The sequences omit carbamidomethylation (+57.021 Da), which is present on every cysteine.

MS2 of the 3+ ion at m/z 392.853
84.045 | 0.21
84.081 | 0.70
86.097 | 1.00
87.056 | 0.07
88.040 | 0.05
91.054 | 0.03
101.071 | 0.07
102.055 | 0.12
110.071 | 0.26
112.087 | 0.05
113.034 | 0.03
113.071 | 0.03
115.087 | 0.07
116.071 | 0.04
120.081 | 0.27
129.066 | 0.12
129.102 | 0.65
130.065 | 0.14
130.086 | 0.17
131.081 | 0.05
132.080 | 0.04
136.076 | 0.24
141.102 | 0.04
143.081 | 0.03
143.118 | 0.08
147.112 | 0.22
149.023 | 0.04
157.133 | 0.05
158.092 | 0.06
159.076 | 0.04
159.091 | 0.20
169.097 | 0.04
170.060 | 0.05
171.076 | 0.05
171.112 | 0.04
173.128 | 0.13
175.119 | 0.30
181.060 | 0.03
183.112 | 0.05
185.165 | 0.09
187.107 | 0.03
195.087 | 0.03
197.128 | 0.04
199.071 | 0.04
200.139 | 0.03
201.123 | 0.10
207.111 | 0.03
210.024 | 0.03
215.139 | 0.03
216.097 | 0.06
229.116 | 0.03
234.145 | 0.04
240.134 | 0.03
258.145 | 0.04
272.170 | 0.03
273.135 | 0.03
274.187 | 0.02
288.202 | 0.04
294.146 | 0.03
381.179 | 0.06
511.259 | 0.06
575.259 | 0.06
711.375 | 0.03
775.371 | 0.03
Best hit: TNWSIGHSM(+15.99)K
Posterior probability: 99%
Close rivals: none close
Mods: oxidation on M9 | Calculated mass: 1175.5393 Da | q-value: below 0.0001 | Source protein: Photosystem I P700 chlorophyll a apoprotein A1 (psaA, G9FI90) | Protein's organism: Phaeocystis antarctica | Order not fixed by the main ion series: T1-N2, S4-I5, G6-H7
Fragment ions:
* 84.081 = K-17 immonium
* 86.097 = L/I immonium
* 87.056 = N immonium
* 110.071 = H immonium
* 129.102 = y1-18
* 130.086 = y1-17
* 147.112 = y1
* 159.091 = W immonium
* 199.071 = b2-17
* 216.097 = b2
* 240.134 = int. SIG-18
* 258.145 = int. SIG
* 294.146 = y2
* 381.179 = y3
* 511.259 = y5-64
* 575.259 = y5
* 711.375 = y7-64
* 775.371 = y7

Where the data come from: The material is from Phaeocystis antarctica. enzyme=trypsin. Tandem mass spectra were obtained on Q Exactive.